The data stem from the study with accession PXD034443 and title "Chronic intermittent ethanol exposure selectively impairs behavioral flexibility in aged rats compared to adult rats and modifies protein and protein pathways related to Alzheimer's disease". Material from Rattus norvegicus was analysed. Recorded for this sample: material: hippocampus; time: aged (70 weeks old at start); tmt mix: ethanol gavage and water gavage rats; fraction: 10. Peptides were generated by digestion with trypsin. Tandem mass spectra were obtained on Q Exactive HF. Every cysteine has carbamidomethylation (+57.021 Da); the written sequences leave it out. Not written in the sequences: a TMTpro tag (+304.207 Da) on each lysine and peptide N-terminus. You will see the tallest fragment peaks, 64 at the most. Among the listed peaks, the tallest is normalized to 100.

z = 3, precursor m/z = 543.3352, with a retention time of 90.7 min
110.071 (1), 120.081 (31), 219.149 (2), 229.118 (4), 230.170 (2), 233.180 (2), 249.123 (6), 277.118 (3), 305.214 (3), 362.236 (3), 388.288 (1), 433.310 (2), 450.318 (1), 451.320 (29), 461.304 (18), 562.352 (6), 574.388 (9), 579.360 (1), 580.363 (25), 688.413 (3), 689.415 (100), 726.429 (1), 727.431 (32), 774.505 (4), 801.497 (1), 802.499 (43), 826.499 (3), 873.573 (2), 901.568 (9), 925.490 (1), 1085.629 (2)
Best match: GVIDLVFEK [0.99]
Modified residues: only the fixed ones
Mass error: -0.3 ppm
Explained intensity: 94%
Residues whose order the peaks leave open: none
Peaks accounted for: {"120.081": "immonium F", "229.118": "internal-ID", "249.123": "internal-FE-CO", "277.118": "internal-FE", "305.214": "intact tag", "362.236": "b(1)", "433.310": "a(2)", "451.320": "y(1)", "461.304": "b(2)", "562.352": "y(2)-H2O", "574.388": "b(3)", "580.363": "y(2)", "689.415": "b(4)", "727.431": "y(3)", "774.505": "a(5)", "802.499": "b(5)", "826.499": "y(4)", "873.573": "a(6)", "901.568": "b(6)"}